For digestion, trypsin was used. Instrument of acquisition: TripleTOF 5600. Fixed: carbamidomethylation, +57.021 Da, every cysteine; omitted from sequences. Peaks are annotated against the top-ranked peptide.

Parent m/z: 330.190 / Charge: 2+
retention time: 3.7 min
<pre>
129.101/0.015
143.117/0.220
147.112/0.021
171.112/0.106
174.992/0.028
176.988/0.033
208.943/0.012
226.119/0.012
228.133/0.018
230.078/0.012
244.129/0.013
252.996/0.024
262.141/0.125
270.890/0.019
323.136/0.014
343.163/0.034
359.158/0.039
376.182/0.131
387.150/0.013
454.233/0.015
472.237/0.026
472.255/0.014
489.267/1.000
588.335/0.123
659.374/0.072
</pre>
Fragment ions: 129.101 = y1-H2O, 143.117 = a2, 147.112 = y1, 171.112 = b2, 228.133 = b3, 472.237 = y5-NH3, 489.267 = y5, 588.335 = y6, 659.374 = precursor
Candidate sequences:
1. AVGVDAK - 0.35
2. LGGGLDK - 0.25
Observed mass: 658.365 Da